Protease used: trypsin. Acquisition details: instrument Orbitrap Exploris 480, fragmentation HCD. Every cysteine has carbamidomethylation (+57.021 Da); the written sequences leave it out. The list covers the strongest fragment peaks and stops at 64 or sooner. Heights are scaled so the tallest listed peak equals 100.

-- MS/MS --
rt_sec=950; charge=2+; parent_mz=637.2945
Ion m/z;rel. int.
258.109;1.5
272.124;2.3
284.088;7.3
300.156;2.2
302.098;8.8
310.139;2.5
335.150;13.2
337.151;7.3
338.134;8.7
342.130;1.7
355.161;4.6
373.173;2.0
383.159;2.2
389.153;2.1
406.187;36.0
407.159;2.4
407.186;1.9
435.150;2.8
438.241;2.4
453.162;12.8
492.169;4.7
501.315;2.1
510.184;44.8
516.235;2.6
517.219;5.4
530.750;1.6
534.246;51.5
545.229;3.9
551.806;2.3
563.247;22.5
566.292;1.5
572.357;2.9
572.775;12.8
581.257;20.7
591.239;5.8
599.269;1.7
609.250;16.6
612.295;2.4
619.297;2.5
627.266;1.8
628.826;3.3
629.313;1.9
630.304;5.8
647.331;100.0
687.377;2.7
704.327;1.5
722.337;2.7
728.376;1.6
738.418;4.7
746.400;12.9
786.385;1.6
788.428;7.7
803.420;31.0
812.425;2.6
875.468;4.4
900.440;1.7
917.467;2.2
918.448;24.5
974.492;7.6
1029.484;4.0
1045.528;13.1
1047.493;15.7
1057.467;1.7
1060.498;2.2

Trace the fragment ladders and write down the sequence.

In neutral form, the 2+ precursor at m/z 637.2945 has a mass of 1272.574 Da.

y fragments, read from the C-terminus, starting with one water and one proton (19.018):
y2 335.150: +316.132 = a mass that would fit C(+57.02) + R
y3 406.187: +71.037 = A
y4 534.246: +128.059 = Q
y5 647.331: +113.085 = L/I
y6 746.400: +99.069 = V
y7 803.420: +57.020 = G
y8 918.448: +115.028 = D
y9 1047.493: +129.045 = E
Last y ion to MH+: 226.09 = a mass that would fit E + P

Reading, N- to C-terminus: [226.09]EDGVLQA[316.132] (unresolved stretches are given as masses). I and L are not distinguished.

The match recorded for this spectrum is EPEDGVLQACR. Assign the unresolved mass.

Gap 226.09 -> EP (226.095)
Gap 316.132 -> C(cam)R (316.132)
Whole peptide: calculated 1272.577 Da, measured 1272.574.

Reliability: confident, 99%
Peaks accounted for: 272.124 = int(DGV), 284.088 = int(EDG-H2O), 302.098 = int(EDG), 335.150 = y2, 338.134 = b3-H2O, 342.130 = int(PED), 406.187 = y3, 453.162 = b4-H2O, 510.184 = b5-H2O, 516.235 = y4-H2O, 517.219 = y4-NH3, 534.246 = y4, 572.775 = y10++, 599.269 = a6, 609.250 = b6-H2O, 627.266 = b6, 630.304 = y5-NH3, 647.331 = y5, 722.337 = b7-H2O, 746.400 = y6, 803.420 = y7, 900.440 = y8-H2O, 918.448 = y8, 1029.484 = y9-H2O, 1047.493 = y9